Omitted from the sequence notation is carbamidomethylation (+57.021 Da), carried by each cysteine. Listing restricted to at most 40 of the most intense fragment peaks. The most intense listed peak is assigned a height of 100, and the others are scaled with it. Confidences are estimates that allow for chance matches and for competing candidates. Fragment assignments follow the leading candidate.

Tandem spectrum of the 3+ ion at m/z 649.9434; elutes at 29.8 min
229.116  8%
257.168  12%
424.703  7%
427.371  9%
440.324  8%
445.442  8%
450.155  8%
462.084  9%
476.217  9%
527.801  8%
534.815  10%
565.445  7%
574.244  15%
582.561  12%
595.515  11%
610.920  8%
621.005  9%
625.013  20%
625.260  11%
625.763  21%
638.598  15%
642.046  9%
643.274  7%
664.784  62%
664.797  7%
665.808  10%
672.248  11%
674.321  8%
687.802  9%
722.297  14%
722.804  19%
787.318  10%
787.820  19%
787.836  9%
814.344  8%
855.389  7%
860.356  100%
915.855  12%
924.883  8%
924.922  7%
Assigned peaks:
y4	574.244
y11++	664.784
y12++ +D	722.297
y14++ +FE	860.356
y15++ +E	924.883
b2 +VE	229.116
b12++	687.802
y15-H2O++	915.855
b7-H2O	855.389
b11-H2O++	643.274
y12++ iso1	722.804
First choice: VEFEDPRDAEDAVY(ph)GR, more likely than not, 80%

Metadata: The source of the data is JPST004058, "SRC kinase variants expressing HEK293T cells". The sample originates from Homo sapiens. Sample conditions: strain: HEK293T; material: cell lysate; extract: TiO2 phosphopeptide enrichment. The protease used was trypsin.